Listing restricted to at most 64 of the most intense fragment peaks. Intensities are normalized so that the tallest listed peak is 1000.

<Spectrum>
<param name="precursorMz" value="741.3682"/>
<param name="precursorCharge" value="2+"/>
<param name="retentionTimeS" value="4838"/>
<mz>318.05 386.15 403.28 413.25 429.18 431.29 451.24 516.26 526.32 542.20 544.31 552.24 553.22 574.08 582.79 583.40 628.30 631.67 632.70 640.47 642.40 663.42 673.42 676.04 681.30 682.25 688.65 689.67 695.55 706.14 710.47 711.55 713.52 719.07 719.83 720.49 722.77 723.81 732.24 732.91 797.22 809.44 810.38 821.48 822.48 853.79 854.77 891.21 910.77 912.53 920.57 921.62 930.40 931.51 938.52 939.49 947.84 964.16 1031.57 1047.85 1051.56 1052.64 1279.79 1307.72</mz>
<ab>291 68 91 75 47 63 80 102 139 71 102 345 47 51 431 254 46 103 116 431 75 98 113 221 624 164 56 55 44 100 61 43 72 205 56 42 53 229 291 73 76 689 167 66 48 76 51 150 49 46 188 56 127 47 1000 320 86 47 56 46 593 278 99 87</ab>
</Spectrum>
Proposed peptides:
1. MADLLEKETFER (99%)
Chemical formula: C64H104N16O22S | Intensity explained: 71% | Backbone bonds with an ion: 10 of 11 | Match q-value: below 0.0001 | Source protein: Adenylosuccinate synthetase (purA, P65884) | Position in protein: 147-158 | Species: Staphylococcus aureus | Precursor neutral mass: 1480.722 Da | Residues the ladder does not order: F10-E11
Matched peaks: 318.05 -> b3 | 403.28 -> a4 | 413.25 -> b4-H2O | 431.29 -> b4 | 451.24 -> y3 | 516.26 -> a5 | 526.32 -> b5-H2O | 544.31 -> b5 | 552.24 -> y4 | 553.22 -> y4 13C | 582.79 -> y9^2 | 640.47 -> y10^2 | 673.42 -> b6 | 676.04 -> y11^2 | 681.30 -> y5 | 682.25 -> y5 13C | 732.24 -> parent-H2O^2 | 809.44 -> y6 | 810.38 -> y6 13C | 912.53 -> b8-H2O | 930.40 -> b8 | 931.51 -> b8 13C | 938.52 -> y7 | 939.49 -> y7 13C | 1031.57 -> b9 | 1051.56 -> y8 | 1052.64 -> y8 13C | 1279.79 -> y10 | 1307.72 -> b11

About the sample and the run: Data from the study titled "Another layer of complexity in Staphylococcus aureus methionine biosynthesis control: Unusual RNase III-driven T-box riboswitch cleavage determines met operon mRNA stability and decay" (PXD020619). Biological source: Staphylococcus aureus subsp. aureus str. Newman. The protease used was trypsin. The technique used to fragment the peptides was CID. Fragments were measured at unit resolution, so match them within 0.5 m/z.